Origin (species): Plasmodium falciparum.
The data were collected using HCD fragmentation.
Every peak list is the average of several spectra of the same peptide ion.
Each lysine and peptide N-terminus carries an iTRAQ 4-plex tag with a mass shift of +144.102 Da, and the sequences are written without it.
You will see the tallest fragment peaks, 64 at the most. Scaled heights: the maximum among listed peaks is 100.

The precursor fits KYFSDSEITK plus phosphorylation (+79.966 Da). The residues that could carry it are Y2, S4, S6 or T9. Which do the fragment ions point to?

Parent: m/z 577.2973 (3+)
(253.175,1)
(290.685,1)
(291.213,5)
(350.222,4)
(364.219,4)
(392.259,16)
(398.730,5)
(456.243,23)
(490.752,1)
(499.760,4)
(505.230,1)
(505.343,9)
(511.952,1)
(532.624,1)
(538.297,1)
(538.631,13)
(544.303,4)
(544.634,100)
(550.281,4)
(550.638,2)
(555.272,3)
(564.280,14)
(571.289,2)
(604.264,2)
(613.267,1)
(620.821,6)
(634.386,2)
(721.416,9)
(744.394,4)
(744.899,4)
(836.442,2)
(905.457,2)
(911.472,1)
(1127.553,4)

The location is S4: KYFS[+79.9663]DSEITK. Looking at b2++ at 290.685 and b3++ at 364.219, the match is with S4, not with Y2. Evidence: b5++ at 505.230, y5 at 721.416 and y6 at 836.442. Fits S4. Does not fit S6. The ion evidence from y2 at 392.259, y3 at 505.343 and y5 at 721.416 matches a modified S4 and not a modification on T9.

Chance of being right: 99%
Ion assignments:
291.213  y1
392.259  y2
505.343  y3
253.175  y3++
634.386  y4
721.416  y5
836.442  y6
290.685  b2++
364.219  b3++
505.230  b5++
613.267  b7++
905.457  y7-H3PO4
398.730  b4-H3PO4++
911.472  b5-H3PO4
456.243  b5-H3PO4++
499.760  b6-H3PO4++
1127.553  b7-H3PO4
564.280  b7-H3PO4++
604.264  b7-H2O++
620.821  b8-H3PO4++
544.634  p-H3PO4+++
571.289  p-H2O+++